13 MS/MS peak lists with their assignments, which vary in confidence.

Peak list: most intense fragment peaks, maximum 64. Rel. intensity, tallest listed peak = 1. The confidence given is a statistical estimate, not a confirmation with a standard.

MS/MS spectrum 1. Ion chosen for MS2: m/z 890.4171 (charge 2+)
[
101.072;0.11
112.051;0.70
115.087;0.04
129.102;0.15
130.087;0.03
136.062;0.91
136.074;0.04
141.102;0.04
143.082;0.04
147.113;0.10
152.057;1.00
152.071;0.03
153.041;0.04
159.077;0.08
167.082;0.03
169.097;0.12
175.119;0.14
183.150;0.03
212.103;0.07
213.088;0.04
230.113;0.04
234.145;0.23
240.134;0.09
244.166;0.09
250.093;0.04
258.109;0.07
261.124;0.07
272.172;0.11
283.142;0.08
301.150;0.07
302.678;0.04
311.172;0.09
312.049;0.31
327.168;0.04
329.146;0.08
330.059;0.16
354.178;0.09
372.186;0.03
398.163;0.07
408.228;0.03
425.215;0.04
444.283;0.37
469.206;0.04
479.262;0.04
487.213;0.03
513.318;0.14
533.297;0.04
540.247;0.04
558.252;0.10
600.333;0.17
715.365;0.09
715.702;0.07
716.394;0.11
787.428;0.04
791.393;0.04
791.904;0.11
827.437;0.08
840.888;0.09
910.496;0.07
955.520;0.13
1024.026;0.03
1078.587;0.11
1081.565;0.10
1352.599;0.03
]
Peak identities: 101.072: Imm-Q | 129.102: y1-H2O | 130.087: y1-NH3 | 147.113: y1 | 234.145: y2 | 240.134: b3-H2O | 444.283: y4 | 716.394: y7 | 787.428: y8 | 955.520: y10 | 1081.565: y12-H3PO4
What it could be:
1) SGIGTGQGS(ph)PAASGQPISK (very likely)
Mods: phosphorylation on S9
Calculated monoisotopic mass: 1778.8200 Da
Mass error: -0.2 ppm
Share of listed intensity explained: 19%

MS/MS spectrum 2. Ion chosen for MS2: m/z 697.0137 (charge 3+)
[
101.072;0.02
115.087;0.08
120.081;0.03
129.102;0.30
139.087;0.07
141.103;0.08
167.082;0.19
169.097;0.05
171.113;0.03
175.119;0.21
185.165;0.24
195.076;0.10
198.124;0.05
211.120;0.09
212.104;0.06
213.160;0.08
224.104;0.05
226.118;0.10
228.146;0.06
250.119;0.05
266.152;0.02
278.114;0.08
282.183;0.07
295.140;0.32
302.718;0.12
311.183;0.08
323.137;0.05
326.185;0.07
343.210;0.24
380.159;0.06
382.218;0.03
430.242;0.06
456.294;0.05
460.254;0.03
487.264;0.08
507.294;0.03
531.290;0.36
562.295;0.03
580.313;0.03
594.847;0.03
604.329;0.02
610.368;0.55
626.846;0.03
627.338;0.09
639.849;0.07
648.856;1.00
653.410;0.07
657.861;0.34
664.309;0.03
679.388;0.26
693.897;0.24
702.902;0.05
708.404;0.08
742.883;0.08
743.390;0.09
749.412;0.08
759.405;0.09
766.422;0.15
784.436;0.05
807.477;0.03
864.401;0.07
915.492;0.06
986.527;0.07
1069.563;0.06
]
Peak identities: 101.072: Imm-Q | 175.119: y1 | 185.165: a2 | 212.104: internal GGP | 213.160: b2 | 228.146: y2-H2O | 282.183: b3-H3PO4 | 326.185: y3-NH3 | 343.210: y3 | 380.159: b3 | 456.294: y4 | 507.294: b5-H3PO4 | 594.847: y13-H3PO4²⁺ | 610.368: y6 | 679.388: y7-H3PO4 | 693.897: y15-H3PO4²⁺ | 742.883: y15²⁺ | 743.390: y15²⁺ isotope | 807.477: y8-H3PO4
What it could be:
1) VIS(ph)PQPTGGGPLKS(ph)PGLPAR (near certain)
Mods: phosphorylation on S3 and phosphorylation on S14
Calculated monoisotopic mass: 2088.0170 Da
Mass error: +1.1 ppm
Share of listed intensity explained: 33%

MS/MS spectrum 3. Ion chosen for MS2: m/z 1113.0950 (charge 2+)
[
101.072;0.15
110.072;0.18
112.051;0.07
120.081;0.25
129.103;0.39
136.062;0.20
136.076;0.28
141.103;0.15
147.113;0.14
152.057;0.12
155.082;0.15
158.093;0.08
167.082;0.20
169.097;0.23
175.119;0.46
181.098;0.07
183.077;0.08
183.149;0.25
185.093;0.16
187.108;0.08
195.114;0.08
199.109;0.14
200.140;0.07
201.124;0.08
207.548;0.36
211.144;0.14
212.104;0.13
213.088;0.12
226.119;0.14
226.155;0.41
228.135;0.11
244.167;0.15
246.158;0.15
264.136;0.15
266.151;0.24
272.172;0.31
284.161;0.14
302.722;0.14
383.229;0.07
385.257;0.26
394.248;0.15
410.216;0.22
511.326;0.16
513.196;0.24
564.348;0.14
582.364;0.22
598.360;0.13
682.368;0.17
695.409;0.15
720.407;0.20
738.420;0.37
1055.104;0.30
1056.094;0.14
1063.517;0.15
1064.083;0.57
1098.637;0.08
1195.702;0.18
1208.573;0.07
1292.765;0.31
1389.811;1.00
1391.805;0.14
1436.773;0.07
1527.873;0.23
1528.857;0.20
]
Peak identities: 158.093: y1-NH3 | 175.119: y1 | 226.155: b2 | 266.151: internal PSV-H2O | 284.161: internal PSV | 383.229: internal PSVV | 385.257: y3 | 394.248: b4-H2O | 511.326: b5 | 564.348: b6-H2O | 582.364: b6 | 598.360: y11²⁺ | 695.409: y13²⁺ | 738.420: b8-H3PO4 | 1098.637: y10 | 1195.702: y11 | 1292.765: y12 | 1389.811: y13
What it could be:
1) KPSVVASS(ph)PPPPITTTSIPIR (likely)
2) KPSVVAS(ph)SPPPPITTTSIPIR (long shot)
The site of the modification is ambiguous.

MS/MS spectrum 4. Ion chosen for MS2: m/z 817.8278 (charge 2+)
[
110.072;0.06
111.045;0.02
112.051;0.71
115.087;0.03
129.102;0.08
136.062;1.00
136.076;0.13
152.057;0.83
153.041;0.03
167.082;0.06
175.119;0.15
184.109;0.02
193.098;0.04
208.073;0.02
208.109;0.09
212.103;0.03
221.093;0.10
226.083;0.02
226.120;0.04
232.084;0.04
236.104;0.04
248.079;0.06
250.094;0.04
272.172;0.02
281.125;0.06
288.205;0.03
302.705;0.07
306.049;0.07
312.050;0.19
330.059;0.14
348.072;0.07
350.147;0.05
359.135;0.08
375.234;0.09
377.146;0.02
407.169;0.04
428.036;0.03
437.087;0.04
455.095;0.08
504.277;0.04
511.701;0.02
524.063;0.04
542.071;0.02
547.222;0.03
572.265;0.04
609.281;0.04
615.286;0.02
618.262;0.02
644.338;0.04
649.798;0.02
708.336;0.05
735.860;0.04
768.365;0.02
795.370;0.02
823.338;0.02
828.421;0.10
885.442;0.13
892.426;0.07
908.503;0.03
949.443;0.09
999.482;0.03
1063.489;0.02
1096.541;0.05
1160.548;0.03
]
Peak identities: 136.076: Imm-Y | 175.119: y1 | 193.098: a2 | 221.093: b2 | 288.205: y2 | 375.234: y3 | 377.146: b4-H3PO4 | 504.277: y4 | 572.265: y11-NH3²⁺ | 615.286: y12-H3PO4²⁺ | 644.338: y6-CH4SO | 708.336: y6 | 795.370: y7 | 828.421: y8-CH4SO | 885.442: y9-CH4SO | 892.426: y8 | 949.443: y9 | 1063.489: y10 | 1096.541: y11-CH4SO | 1160.548: y11
What it could be:
1) YGSS(ph)PNGPSGM(ox)ESLR (very likely)
Mods: phosphorylation on S4 and oxidation on M11
Calculated monoisotopic mass: 1633.6444 Da
Mass error: -2.0 ppm
Share of listed intensity explained: 22%

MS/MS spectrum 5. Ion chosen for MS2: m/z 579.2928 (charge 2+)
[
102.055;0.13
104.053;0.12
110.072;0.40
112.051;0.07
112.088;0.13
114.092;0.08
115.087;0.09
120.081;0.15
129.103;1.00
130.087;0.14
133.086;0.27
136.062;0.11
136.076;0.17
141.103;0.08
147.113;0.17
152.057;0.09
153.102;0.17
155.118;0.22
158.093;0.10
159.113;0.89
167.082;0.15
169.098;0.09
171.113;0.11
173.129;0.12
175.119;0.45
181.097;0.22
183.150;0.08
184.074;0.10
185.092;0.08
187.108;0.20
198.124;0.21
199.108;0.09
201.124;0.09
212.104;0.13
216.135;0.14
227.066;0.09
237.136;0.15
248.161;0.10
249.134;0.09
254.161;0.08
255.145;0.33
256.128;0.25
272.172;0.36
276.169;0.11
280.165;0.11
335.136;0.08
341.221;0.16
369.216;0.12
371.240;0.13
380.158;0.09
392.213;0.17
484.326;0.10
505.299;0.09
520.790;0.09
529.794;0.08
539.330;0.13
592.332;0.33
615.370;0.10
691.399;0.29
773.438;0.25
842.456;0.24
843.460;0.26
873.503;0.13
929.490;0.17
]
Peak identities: 129.103: y1-H2O | 130.087: y1-NH3 | 147.113: y1 | 159.113: a2 | 169.098: b2-H2O | 187.108: b2 | 248.161: y2 | 256.128: b3-H3PO4 | 369.216: b4-H3PO4 | 380.158: internal VS(ph)I | 392.213: y4 | 505.299: y5 | 592.332: y6 | 691.399: y7 | 873.503: y9-H3PO4
What it could be:
1) SVS(ph)IVSLGSTK (very likely)
Mods: phosphorylation on S3
Calculated monoisotopic mass: 1156.5741 Da
Mass error: -2.6 ppm
Share of listed intensity explained: 35%

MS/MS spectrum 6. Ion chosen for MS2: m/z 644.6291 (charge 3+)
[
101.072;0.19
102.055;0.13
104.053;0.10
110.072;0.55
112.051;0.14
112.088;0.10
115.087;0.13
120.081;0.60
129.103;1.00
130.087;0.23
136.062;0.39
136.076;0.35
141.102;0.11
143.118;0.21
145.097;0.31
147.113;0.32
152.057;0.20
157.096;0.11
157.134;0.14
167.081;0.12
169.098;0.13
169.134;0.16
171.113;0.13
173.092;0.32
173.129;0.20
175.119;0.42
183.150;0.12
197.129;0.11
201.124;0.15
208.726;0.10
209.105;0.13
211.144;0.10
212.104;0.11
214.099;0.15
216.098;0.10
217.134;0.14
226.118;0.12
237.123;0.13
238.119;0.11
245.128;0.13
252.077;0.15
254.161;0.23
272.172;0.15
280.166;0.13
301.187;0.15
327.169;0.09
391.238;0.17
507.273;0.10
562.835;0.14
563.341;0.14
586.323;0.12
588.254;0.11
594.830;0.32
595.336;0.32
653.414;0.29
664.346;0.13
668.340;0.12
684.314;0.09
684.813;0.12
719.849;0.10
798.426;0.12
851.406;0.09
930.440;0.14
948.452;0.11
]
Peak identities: 101.072: Imm-Q | 102.055: Imm-E | 110.072: Imm-H | 112.088: Imm-R-NH3 | 120.081: Imm-F | 145.097: a2 | 173.092: b2 | 175.119: y1 | 216.098: internal GSA | 507.273: y4 | 851.406: y8 | 930.440: y9-H2O | 948.452: y9
What it could be:
1) TAVS(ph)LHASHPGSAEFGQR (toss-up)
2) TAVSLHAS(ph)HPGSAEFGQR (toss-up)
The site of the modification is ambiguous.

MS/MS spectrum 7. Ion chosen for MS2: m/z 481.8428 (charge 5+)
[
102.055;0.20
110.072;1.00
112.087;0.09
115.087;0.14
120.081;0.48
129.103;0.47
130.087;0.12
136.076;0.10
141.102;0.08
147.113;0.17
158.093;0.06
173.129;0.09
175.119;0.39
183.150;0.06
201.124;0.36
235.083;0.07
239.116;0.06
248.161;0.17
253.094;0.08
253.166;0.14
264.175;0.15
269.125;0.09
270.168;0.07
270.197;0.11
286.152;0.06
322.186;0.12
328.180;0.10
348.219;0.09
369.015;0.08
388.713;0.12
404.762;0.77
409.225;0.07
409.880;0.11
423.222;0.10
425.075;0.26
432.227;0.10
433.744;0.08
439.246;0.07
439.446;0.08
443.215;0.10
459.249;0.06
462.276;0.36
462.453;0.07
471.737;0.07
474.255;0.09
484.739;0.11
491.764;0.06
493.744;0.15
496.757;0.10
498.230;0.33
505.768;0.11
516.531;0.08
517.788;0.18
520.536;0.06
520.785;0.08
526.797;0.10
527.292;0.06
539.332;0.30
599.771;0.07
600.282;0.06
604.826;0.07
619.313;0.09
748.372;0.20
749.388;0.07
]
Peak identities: 102.055: a1 | 110.072: Imm-H | 112.087: Imm-R-NH3 | 158.093: y1-NH3 | 175.119: y1 | 239.116: internal HT | 269.125: b2-NH3 | 270.168: y5²⁺ | 286.152: b2 | 348.219: y6²⁺ | 404.762: y7²⁺ | 443.215: b7²⁺ | 462.276: y8²⁺ | 484.739: b8-H2O²⁺ | 493.744: b8²⁺ | 498.230: b4 | 517.788: y9-H2O²⁺ | 526.797: y9²⁺ | 539.332: y5 | 604.826: y11-H3PO4²⁺ | 748.372: b6
What it could be:
1) ERPDLHHTLS(ph)SEDLRPPAVR (toss-up)
2) ERPDLHHTLSS(ph)EDLRPPAVR (toss-up)
The site of the modification is ambiguous.

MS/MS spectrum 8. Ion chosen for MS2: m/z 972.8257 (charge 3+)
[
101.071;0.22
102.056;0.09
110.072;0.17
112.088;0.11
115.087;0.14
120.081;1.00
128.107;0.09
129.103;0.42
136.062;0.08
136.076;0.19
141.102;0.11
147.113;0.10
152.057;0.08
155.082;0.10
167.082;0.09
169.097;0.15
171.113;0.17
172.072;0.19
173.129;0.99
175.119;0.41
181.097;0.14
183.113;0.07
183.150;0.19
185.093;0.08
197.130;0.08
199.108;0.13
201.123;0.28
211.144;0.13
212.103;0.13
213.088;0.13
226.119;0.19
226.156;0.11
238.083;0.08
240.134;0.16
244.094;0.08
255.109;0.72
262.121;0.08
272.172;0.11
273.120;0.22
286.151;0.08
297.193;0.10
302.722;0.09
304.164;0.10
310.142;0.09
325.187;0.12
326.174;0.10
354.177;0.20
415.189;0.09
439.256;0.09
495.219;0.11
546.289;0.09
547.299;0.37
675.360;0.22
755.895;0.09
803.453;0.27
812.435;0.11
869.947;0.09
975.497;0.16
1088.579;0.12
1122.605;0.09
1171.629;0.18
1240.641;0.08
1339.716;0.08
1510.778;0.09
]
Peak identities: 101.071: Imm-Q | 112.088: Imm-R-NH3 | 120.081: Imm-F | 141.102: internal AP-CO | 155.082: internal GP | 169.097: internal AP | 171.113: internal LG | 172.072: b2 | 173.129: internal TV-CO | 175.119: y1 | 183.113: internal TV-H2O | 183.150: internal PL-CO | 197.130: internal PV | 201.123: internal TV | 211.144: internal PL | 212.103: internal GGP | 226.119: internal PQ | 255.109: b3-H2O | 273.120: b3 | 325.187: internal LGGP | 354.177: b4-H2O | 439.256: internal PLLD | 547.299: y4 | 675.360: y6 | 755.895: y15-H3PO4²⁺ | 803.453: y7 | 812.435: y16-H3PO4²⁺ | 869.947: y17-H3PO4²⁺ | 975.497: y9 | 1088.579: y22-H3PO4²⁺ | 1171.629: y11 | 1240.641: y12-H3PO4 | 1339.716: y13-H3PO4 | 1510.778: y15-H3PO4
What it could be:
1) NGTVGTLGGPLLDLGNVS(ph)PVGDKGAPQFR (near certain)
Mods: phosphorylation on S18
Calculated monoisotopic mass: 2915.4542 Da
Mass error: +0.4 ppm
Share of listed intensity explained: 69%

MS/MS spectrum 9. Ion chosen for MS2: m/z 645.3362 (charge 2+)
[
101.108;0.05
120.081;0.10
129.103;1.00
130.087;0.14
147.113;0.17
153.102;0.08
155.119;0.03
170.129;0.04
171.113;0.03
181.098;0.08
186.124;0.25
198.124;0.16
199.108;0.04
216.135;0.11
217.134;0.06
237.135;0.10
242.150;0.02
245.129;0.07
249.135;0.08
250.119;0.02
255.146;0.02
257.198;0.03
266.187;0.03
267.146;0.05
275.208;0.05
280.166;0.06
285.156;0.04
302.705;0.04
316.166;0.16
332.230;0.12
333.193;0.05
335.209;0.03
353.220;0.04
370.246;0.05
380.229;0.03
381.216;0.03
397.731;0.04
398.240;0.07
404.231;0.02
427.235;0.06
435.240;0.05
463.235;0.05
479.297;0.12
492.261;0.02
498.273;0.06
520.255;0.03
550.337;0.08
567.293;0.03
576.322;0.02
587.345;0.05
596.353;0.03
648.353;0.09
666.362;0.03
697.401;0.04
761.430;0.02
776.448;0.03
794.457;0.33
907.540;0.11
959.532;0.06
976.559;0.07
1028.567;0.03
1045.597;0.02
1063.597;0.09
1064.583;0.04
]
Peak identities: 101.108: a1 | 120.081: Imm-F | 129.103: y1-H2O | 130.087: y1-NH3 | 147.113: y1 | 198.124: b2-H2O | 199.108: b2-NH3 | 216.135: b2 | 257.198: y2-H2O | 275.208: y2 | 285.156: b3-H3PO4 | 316.166: internal PFA | 332.230: y3 | 333.193: internal FGK | 397.731: y7²⁺ | 398.240: b4-H3PO4 | 404.231: internal AFGK | 463.235: internal PFAF | 479.297: y4 | 520.255: internal PFAFG | 550.337: y5 | 596.353: p-H3PO4²⁺ | 648.353: internal PFAFGK | 697.401: y6 | 794.457: y7 | 907.540: y8 | 976.559: y9-H3PO4 | 1063.597: y10-H3PO4
What it could be:
1) KSS(ph)LPFAFGKK (near certain)
Mods: phosphorylation on S3
Calculated monoisotopic mass: 1288.6581 Da
Mass error: -0.2 ppm
Share of listed intensity explained: 65%

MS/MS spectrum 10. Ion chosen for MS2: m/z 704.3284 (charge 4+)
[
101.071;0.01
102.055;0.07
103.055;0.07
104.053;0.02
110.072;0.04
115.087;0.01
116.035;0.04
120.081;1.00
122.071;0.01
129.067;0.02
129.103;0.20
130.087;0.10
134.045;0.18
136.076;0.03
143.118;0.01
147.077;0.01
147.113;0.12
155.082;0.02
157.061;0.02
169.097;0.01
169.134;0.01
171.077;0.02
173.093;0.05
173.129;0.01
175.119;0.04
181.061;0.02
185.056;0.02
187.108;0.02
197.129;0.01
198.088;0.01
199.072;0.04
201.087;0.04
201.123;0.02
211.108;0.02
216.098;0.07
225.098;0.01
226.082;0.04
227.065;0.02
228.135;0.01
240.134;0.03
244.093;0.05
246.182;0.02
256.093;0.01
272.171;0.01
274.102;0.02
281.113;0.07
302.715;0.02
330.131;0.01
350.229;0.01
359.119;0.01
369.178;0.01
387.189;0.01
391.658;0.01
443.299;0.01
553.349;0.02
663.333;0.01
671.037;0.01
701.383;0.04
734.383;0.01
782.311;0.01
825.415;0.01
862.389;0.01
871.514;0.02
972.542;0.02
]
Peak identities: 102.055: Imm-E | 104.053: Imm-M | 110.072: Imm-H | 129.103: y1-H2O | 130.087: y1-NH3 | 136.076: Imm-Y | 147.113: y1 | 216.098: a2 | 226.082: b2-H2O | 227.065: b2-NH3 | 244.093: b2 | 246.182: y2 | 350.229: y6²⁺ | 359.119: b3 | 871.514: y8 | 972.542: y9
What it could be:
1) NEDGTLVHRYSGGAS(ph)SMTGDRPVTVK (long shot)
2) NEDGTLVHRYSGGASS(ph)MTGDRPVTVK (long shot)
3) NEDGTLVHRYS(ph)GGASSMTGDRPVTVK (long shot)
4) NEDGTLVHRY(ph)SGGASSMTGDRPVTVK (long shot)
The site of the modification is ambiguous.

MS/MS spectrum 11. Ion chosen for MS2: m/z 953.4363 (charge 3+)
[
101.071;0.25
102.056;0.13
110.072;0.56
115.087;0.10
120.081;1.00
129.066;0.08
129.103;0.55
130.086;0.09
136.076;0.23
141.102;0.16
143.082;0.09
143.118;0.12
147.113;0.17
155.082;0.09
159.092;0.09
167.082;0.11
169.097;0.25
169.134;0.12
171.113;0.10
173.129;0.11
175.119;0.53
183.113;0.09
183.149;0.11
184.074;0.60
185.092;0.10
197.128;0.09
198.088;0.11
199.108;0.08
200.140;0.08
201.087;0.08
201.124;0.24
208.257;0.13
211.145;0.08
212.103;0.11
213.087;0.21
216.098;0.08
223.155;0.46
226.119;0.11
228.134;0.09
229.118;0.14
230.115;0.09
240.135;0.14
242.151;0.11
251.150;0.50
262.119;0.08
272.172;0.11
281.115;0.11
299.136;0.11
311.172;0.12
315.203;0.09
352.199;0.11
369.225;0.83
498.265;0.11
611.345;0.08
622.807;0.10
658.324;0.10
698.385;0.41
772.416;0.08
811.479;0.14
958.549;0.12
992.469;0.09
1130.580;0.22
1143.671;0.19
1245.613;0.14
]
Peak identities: 102.056: Imm-E | 110.072: Imm-H | 115.087: internal AA-CO | 120.081: Imm-F | 143.082: internal AA | 155.082: internal PG | 173.129: internal IS-CO | 175.119: y1 | 183.113: internal IS-H2O | 201.087: internal AE | 201.124: internal IS | 223.155: a2 | 251.150: b2 | 272.172: y2 | 311.172: internal PGVG | 352.199: y3-NH3 | 369.225: y3 | 498.265: y4 | 611.345: y5 | 622.807: b13-H3PO4²⁺ | 658.324: b14-H3PO4²⁺ | 698.385: y6 | 811.479: y7 | 958.549: y8 | 1130.580: y10 | 1245.613: y11
What it could be:
1) HIKPGVGGENGES(ph)AAEDGDFISLEPPR (near certain)
Mods: phosphorylation on S13
Calculated monoisotopic mass: 2857.2920 Da
Mass error: -1.7 ppm
Share of listed intensity explained: 54%

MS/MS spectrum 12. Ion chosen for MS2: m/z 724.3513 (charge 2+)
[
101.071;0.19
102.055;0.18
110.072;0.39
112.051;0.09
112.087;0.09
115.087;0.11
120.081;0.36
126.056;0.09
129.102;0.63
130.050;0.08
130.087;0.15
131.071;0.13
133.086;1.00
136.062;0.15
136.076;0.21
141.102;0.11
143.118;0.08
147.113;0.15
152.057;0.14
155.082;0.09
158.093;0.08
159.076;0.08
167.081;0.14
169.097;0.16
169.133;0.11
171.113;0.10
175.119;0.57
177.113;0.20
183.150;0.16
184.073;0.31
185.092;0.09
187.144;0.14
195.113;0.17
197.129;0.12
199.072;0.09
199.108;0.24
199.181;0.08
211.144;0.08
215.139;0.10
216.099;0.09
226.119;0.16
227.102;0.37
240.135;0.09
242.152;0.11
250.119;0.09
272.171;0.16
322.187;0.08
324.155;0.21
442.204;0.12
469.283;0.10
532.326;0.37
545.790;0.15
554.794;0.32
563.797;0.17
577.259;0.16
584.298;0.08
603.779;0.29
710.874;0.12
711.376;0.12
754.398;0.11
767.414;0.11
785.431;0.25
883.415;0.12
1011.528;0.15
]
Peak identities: 101.071: a2 | 102.055: Imm-E | 112.087: Imm-R-NH3 | 120.081: Imm-F | 158.093: y1-NH3 | 175.119: y1 | 242.152: b3 | 322.187: y2 | 324.155: internal PPE | 442.204: y7²⁺ | 532.326: y4 | 554.794: y10-H3PO4²⁺ | 603.779: y10²⁺ | 785.431: y7-H3PO4 | 883.415: y7 | 1011.528: y9-H3PO4
What it could be:
1) GALPPEPSS(ph)PLFR (likely)
2) GALPPEPS(ph)SPLFR (long shot)
The site of the modification is ambiguous.

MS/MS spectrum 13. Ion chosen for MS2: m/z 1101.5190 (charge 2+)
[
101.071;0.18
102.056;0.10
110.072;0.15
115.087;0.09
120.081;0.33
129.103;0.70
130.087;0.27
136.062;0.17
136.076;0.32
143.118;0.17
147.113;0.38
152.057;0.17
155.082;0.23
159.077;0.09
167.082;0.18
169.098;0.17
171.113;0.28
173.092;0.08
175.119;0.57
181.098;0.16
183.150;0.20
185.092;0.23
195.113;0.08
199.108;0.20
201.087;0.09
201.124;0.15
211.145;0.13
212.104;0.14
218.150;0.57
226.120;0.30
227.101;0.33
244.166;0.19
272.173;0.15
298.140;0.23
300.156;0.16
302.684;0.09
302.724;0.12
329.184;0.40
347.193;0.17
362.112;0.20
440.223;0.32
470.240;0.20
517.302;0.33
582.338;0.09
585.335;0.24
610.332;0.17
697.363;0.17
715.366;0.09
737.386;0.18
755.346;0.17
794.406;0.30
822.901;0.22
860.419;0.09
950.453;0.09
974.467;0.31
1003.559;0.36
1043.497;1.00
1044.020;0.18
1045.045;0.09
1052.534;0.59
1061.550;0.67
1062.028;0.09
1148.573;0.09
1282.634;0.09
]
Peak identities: 102.056: Imm-E | 129.103: y1-H2O | 130.087: y1-NH3 | 136.076: Imm-Y | 143.118: internal GL-CO | 147.113: y1 | 155.082: internal GP | 171.113: internal GL | 173.092: internal EA-CO | 199.108: internal PE-CO | 201.087: internal EA | 201.124: y2-NH3 | 218.150: y2 | 227.101: internal PE | 300.156: internal EGL | 329.184: y3-H2O | 347.193: y3 | 440.223: b4 | 517.302: y5 | 582.338: a6 | 610.332: b6 | 697.363: b7 | 737.386: y7 | 794.406: y8 | 822.901: b17-H3PO4²⁺ | 860.419: b8 | 974.467: b9 | 1043.497: b10-H3PO4 | 1052.534: p-H3PO4²⁺ | 1061.550: y11
What it could be:
1) RGPEGLSYNS(ph)PGLGGYGLEAK (near certain)
Mods: phosphorylation on S10
Calculated monoisotopic mass: 2201.0154 Da
Mass error: +3.6 ppm
Share of listed intensity explained: 60%

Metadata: Sampled organism(s): Neurospora crassa. Protease for the digest: trypsin. What were the spectra measured on? Q Exactive.